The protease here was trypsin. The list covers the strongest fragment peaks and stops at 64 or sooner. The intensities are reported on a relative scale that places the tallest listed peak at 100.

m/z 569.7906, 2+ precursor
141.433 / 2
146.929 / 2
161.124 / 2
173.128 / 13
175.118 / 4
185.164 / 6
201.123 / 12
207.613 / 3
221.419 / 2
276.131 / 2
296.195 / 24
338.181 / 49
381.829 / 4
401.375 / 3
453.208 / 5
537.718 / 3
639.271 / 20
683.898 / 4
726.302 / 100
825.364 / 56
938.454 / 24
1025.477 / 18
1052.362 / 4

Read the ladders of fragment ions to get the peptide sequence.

Given a precursor m/z of 569.7906 and a charge of 2+, the neutral mass equals 1137.567 Da.

y ladder (C-terminus first), start = water + proton (19.018):
y1 175.118: +156.100 = R
y2 338.181: +163.063 = Y
y3 453.208: +115.027 = D
y(n) 639.271: +186.063 = tentatively W, or A + D, or E + G, order unknown
y(n) 726.302: +87.031 = S
y(n) 825.364: +99.062 = V
y(n) 938.454: +113.090 = L/I
y(n) 1025.477: +87.023 = S
The whole peptide (MH+) lies 113.10 above the last y ion, matching L/I

That gives LSLVS[gap 186.063]DYR; these steps do not settle the rest. Leu and Ile weigh the same, so both are written L.

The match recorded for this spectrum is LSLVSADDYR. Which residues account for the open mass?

AD weighs 186.064, for the gap of 186.063.
The whole peptide comes to 1137.567 Da, against 1137.567 measured.

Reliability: very strong, 99%
Annotated peaks: 173.128: a2, 175.118: y1, 201.123: b2, 296.195: b3-H2O, 338.181: y2, 453.208: y3, 639.271: y5, 726.302: y6, 825.364: y7, 938.454: y8, 1025.477: y9